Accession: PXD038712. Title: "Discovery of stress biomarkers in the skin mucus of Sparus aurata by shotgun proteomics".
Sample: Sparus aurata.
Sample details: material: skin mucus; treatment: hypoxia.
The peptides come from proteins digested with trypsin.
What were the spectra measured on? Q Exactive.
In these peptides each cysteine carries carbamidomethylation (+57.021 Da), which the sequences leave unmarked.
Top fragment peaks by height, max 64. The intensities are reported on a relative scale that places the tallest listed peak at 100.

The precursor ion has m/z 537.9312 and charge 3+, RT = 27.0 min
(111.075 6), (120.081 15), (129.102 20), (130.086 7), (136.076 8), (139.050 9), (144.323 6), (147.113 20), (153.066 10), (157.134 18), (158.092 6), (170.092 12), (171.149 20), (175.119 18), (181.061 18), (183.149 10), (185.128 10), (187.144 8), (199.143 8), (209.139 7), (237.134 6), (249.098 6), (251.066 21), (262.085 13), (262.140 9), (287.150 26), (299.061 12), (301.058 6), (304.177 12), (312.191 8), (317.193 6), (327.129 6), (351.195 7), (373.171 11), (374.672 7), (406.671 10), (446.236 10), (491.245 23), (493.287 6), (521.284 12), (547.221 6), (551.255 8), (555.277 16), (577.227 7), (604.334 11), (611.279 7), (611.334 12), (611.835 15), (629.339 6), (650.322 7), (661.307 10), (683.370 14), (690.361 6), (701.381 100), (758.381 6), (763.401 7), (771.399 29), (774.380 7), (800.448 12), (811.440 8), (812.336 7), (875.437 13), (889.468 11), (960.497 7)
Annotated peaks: 129.102 (y1-H2O), 130.086 (y1-NH3), 147.113 (y1), 262.085 (b2), 262.140 (y2), 312.191 (int(PLT)), 327.129 (b3-CH4SO), 351.195 (y6^2), 373.171 (y3-NH3), 406.671 (b7^2), 491.245 (y4), 547.221 (b5), 555.277 (int(PLTQD)), 604.334 (y5), 611.279 (b6-CH4SO), 611.334 (y11^2), 611.835 (y11^2 isotope), 683.370 (y6-H2O), 701.381 (y6), 800.448 (y7), 812.336 (b7)
Suggested sequence: NM[+15.9949]EGVQHVPLTQDK, 99%
Mods: oxidation on M2; Mass error: -0.3 ppm; Explained intensity: 43%; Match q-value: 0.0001; From protein: Proteasome subunit beta (PSMB1, A0A671U3W2); Location: 181-194; Observed mass: 1610.772 Da